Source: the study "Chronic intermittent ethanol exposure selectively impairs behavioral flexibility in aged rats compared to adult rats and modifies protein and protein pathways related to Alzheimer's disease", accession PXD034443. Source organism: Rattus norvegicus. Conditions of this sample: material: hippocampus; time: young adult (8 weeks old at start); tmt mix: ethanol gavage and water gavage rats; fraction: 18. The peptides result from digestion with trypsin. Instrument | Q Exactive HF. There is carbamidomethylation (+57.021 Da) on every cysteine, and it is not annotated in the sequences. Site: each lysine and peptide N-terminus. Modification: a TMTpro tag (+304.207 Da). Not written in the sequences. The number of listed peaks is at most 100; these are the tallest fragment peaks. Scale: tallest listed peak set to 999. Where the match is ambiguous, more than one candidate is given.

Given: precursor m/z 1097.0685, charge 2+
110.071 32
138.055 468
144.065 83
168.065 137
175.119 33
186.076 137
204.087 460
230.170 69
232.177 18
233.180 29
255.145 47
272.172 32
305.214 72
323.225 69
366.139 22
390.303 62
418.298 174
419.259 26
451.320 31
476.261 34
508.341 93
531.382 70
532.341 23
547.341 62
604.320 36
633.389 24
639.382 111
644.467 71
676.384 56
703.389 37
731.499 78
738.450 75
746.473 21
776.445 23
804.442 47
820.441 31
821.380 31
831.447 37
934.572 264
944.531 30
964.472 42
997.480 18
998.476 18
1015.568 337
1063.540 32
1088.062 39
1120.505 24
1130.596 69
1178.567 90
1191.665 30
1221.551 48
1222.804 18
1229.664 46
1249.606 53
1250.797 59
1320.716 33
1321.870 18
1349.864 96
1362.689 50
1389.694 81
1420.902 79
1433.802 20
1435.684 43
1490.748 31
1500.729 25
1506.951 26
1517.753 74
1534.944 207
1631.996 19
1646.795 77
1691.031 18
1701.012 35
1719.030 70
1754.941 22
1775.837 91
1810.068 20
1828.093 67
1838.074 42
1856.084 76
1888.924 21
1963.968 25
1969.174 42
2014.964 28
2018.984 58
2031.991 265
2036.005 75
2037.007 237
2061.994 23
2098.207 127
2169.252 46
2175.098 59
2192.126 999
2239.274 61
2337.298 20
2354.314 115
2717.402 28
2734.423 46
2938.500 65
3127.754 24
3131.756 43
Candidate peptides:
- LEEQCVDALQVQGFPR (confidence 99%)
Modified residues: only the fixed ones | Molecular formula: C89[13C]7H154N24[15N]2O30S | Calculated monoisotopic mass: 2192.1220 Da | Mass error: +0.2 ppm | Bonds covered: 14 of 15 | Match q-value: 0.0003 | Protein match: 5-oxoprolinase (Oplah, P97608) | Position in protein: 554-569 | Taxon: Rattus norvegicus | Measured neutral mass: 2192.122 Da
Identified fragments:
175.119  y1
272.172  y2
476.261  y4
604.320  y5
703.389  y6
831.447  y7
944.531  y8
1015.568  y9
1130.596  y10
1229.664  y11
1389.694  y12
1517.753  y13
1646.795  y14
1775.837  y15
418.298  b1
547.341  b2
676.384  b3
804.442  b4
964.472  b5
1063.540  b6
1178.567  b7
1249.606  b8
1362.689  b9
1490.748  b10
255.145  y2-NH3
1500.729  y13-NH3
390.303  a1
776.445  a4
1088.062  prec-H2O++
305.214  tag ion